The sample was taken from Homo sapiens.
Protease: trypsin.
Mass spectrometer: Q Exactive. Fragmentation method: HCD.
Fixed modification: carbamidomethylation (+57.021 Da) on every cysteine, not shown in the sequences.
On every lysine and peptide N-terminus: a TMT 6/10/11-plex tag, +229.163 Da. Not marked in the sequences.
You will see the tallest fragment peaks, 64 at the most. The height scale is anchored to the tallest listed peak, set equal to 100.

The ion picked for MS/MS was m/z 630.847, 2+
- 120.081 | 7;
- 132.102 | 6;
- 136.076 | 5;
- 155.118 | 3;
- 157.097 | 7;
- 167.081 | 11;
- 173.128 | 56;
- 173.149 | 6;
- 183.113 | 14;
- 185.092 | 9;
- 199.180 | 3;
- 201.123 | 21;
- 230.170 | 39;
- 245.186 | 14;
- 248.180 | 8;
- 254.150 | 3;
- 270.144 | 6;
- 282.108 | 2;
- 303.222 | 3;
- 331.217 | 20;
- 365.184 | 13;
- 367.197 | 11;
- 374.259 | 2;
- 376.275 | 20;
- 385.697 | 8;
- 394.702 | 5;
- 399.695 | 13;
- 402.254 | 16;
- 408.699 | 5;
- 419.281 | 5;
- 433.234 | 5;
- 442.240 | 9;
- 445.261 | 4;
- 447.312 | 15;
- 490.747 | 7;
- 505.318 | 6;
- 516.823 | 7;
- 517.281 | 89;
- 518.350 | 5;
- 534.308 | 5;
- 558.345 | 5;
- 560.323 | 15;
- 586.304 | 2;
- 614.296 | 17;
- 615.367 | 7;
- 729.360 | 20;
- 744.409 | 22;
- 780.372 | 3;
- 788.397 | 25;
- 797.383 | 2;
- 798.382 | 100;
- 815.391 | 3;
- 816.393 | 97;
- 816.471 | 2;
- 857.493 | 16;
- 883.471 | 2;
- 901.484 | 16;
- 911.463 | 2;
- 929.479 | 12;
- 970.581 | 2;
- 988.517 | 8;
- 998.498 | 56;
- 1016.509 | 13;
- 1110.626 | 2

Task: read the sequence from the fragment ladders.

A neutral mass of 1259.679 Da follows from the precursor at m/z 630.847 with charge 2+.

Reading from the C-terminal end, the y series starts at water plus a proton (19.018):
y1 132.102: +113.084 = L/I
y2 245.186: +113.084 = L/I
y? 744.409: +499.223 = residues left unassigned
Last y ion to whole peptide (MH+): 516.28 = a gap that fits T + W, after taking off the terminal +229.16 (order open)

b ladder (N-terminus first), start = proton (1.007):
b1 331.217: +330.210 = T with the terminal +229.16
b2 402.254: +71.037 = A
b3 517.281: +115.027 = D
b5 729.360: +212.079 = a gap that fits D + P (order open)
b6 816.393: +87.033 = S
b7 929.479: +113.086 = L/I
b8 1016.509: +87.030 = S
How far from the last b ion to MH+ minus water? 226.17 = a gap consistent with L/I + L/I

These steps get as far as TAD[212.079]SLSLL, leaving the gaps open. Mass does not tell L from I, so L stands for either.

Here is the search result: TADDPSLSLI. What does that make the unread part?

- DP: calculated 212.080, observed 212.079
Its calculated mass is 1259.681 Da, and the precursor gives 1259.679.

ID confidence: very high
Identified fragments:
132.102	y1
157.097	int(PS-CO)
167.081	int(PS-H2O)
173.128	int(SL-CO)
183.113	int(SL-H2O)
185.092	int(PS)
201.123	int(SL)
230.170	whole tag
245.186	y2
303.222	a1
331.217	b1
374.259	a2
402.254	b2
517.281	b3
614.296	b4-H2O
729.360	b5
744.409	y7
788.397	a6
798.382	b6-H2O
816.393	b6
901.484	a7
911.463	b7-H2O
929.479	b7
988.517	a8
998.498	b8-H2O
1016.509	b8